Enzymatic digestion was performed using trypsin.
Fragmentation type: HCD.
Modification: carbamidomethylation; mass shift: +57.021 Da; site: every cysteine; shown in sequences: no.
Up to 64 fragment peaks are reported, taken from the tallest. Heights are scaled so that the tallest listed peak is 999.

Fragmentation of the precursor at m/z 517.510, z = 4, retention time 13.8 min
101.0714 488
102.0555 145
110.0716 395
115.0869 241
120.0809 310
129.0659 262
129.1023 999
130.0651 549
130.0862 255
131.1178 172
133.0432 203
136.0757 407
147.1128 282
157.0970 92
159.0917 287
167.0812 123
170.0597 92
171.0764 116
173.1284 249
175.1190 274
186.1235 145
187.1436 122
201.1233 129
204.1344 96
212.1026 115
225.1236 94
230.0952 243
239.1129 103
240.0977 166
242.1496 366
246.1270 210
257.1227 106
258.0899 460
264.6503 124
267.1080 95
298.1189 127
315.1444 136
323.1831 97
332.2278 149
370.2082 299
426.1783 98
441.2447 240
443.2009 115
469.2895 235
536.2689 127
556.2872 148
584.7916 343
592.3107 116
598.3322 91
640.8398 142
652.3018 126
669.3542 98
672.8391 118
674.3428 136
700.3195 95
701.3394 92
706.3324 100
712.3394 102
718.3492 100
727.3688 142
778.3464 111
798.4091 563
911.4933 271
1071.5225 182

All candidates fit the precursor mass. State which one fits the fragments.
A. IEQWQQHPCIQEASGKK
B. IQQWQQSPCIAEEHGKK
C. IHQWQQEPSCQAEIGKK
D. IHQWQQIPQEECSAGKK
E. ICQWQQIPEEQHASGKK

B, sequence IQQWQQSPCIAEEHGKK.

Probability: 99%
Annotated peaks: 101.07 immonium Q | 102.06 immonium E | 110.07 immonium H | 129.10 y1-18 | 130.09 y1-17 | 133.04 immonium C(cam) | 147.11 y1 | 159.09 immonium W | 225.12 b2-17 | 242.15 b2 | 323.18 internal HGK | 332.23 y3 | 370.21 b3 | 443.20 internal QQW | 469.29 y4 | 536.27 y9(2+) | 556.29 b4 | 584.79 y10(2+) | 598.33 y5 | 727.37 y6 | 798.41 y7 | 911.49 y8 | 1071.52 y9